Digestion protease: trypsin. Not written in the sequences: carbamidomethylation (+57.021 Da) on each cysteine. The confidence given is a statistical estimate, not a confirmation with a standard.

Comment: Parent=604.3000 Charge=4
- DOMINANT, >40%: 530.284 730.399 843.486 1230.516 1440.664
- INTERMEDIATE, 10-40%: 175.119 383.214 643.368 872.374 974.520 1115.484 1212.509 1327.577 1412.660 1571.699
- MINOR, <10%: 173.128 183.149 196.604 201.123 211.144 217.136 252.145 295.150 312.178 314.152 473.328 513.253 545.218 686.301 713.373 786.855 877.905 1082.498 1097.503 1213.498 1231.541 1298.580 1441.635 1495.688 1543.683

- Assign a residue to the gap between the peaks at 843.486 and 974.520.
  The spacing comes out at 131.034. That corresponds to methionine (M), residue mass 131.040.

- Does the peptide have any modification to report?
  No modifications to list.

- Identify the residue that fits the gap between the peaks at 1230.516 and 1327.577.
  It works out to 97.061, which fits proline (P) (residue mass 97.053).

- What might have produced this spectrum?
    DDKGEGEREVDPIMLSIFAHR, 0.99

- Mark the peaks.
  173.13 int LS-CO, 175.12 y1, 183.15 int PI-CO, 201.12 int LS, 211.14 int PI, 295.15 y2-NH3, 312.18 y2, 383.21 y3, 513.25 y4-NH3, 530.28 y4, 545.22 b5, 643.37 y5, 713.37 y6-NH3, 730.40 y6, 843.49 y7, 877.91 b16-NH3^2, 974.52 y8, 1212.51 b11-H2O, 1213.50 b11-NH3, 1230.52 b11, 1327.58 b12, 1412.66 a13, 1440.66 b13, 1571.70 b14

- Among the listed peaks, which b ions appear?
  b5, b11, b12, b13 and b14.

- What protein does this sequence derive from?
  5-oxoprolinase (SMACR_03136, A0A8S8ZXX1), residues 766 to 786.

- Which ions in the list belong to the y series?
  y1, y2, y3, y4, y5, y6, y7 and y8.

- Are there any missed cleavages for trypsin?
  missed=2; after K3 and R8.